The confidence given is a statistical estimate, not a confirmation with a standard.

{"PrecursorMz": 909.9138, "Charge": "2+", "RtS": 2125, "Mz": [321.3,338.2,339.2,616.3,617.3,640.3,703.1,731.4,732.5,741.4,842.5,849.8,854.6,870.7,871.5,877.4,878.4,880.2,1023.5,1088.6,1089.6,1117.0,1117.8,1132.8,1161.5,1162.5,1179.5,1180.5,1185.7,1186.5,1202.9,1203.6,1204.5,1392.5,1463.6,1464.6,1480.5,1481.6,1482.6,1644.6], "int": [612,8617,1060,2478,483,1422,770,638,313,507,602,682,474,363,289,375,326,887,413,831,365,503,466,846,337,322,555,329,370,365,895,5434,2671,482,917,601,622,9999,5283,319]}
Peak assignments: 338.2 = y2; 616.3 = y4; 731.4 = y5; 1023.5 = y7; 1179.5 = y8; 640.3 = b3; 1088.6 = b6; 1203.6 = b7; 1481.6 = b9; 741.4 = b9(2+); 1644.6 = b10; 321.3 = y2-NH3; 842.5 = y6-H2O; 1161.5 = y8-H2O; 1185.7 = b7-H2O; 1463.6 = b9-H2O; 617.3 = y4 13C; 732.5 = y5 13C; 1089.6 = b6 13C; 1180.5 = y8 13C; 1204.5 = b7 13C; 1482.6 = b9 13C
Likeliest peptide: (+304.21)-GYDRYEDYDYR, 0.99
Modified residues: an iTRAQ 8-plex tag on the N-terminus
Formula: C74[13C]7H111N20[15N]O27
Theoretical neutral mass: 1817.8163 Da
Observed mass: 1817.813 Da
Order not shown by the fragments: G1-D3, Y5-E6, Y8-D9

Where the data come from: Sample source (organism): Rattus rattus. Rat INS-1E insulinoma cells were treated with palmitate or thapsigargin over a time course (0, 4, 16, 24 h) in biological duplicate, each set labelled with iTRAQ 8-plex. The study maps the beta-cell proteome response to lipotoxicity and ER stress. Conditions of this sample: material: INS-1E insulinoma cells; strain: INS-1E. The peptides result from digestion with trypsin. Peptides were fragmented with CID and the spectra were recorded on LTQ Orbitrap Velos. Fragment tolerance: 0.5 m/z.